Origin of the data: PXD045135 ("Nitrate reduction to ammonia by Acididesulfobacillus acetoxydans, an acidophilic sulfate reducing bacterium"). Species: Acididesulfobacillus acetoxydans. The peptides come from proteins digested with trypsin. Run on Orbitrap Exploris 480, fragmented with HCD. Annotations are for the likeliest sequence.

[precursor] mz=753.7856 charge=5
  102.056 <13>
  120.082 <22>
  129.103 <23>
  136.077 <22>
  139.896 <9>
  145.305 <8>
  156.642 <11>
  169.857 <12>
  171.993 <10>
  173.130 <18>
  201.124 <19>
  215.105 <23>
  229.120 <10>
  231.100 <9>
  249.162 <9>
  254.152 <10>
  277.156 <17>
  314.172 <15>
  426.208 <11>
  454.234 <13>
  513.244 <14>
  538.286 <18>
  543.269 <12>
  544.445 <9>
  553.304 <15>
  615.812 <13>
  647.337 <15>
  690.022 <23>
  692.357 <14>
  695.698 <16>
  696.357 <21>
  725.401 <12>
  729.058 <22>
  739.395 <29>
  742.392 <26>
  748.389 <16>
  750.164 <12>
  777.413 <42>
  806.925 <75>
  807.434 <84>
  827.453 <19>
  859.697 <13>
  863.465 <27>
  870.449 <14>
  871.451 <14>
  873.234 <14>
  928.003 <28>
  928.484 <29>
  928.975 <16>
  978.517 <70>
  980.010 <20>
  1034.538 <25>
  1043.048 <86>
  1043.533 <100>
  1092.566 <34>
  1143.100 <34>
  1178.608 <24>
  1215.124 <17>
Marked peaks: 806.93 is y13^2 | 538.29 is y13^3 | 863.47 is y14^2 +L | 928.00 is y15^2 +E | 978.52 is y16^2 +T | 1043.05 is y17^2 +E | 695.70 is y17^3 | 1092.57 is y18^2 +V | 1143.10 is y19^2 +T | 1178.61 is y20^2 +A | 215.11 is b2 +VD | 314.17 is b3 +V | 553.30 is b6 +PAA | 739.40 is b7 +W | 1034.54 is y17-17^2 | 750.16 is p-18^5 | 102.06 is E immonium | 120.08 is F immonium
Proposed peptide: VDVPAAWAGAAEEAAATVETELPAFIRDVHNKMER
How sure: fairly high, 90%
Other possibilities: none
Molecular formula: C165H258N46O53S; Calculated mass: 3763.8628 Da; Explained intensity: 42%; Backbone bonds with an ion: 12 of 34; Neutral mass: 3763.892 Da; Stretches of unproven order: V1-D2, P4-A6, A8-A15, P23-R35